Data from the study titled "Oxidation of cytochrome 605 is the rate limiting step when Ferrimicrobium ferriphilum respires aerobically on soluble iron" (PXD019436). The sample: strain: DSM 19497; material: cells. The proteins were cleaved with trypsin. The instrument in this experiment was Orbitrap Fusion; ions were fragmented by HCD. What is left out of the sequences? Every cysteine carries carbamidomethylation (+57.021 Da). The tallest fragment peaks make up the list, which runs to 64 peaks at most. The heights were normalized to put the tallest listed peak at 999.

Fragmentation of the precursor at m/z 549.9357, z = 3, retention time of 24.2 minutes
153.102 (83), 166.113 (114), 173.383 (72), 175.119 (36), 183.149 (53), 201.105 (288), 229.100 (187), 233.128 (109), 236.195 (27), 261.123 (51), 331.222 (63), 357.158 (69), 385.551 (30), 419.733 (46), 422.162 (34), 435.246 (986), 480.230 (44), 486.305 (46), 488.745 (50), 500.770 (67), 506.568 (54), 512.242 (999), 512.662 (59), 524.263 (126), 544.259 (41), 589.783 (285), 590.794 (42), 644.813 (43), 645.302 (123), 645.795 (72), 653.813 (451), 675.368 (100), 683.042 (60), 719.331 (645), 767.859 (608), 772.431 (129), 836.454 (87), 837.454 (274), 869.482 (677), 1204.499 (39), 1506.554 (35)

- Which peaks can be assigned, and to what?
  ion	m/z
y1	175.119
y2	331.222
y2++	166.113
y9++	488.745
y10++	524.263
y11++	589.783
y12++	653.813
y13++	719.331
y14++	767.859
y14+++	512.242
y9-NH3++	480.230
y12-H2O++	644.813
y12-NH3++	645.302
a2	183.149
precursor-NH3+++	544.259
int. PMQ	357.158

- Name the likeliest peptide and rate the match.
  1. IPMQMASGSEGIDRR: very strong, 99%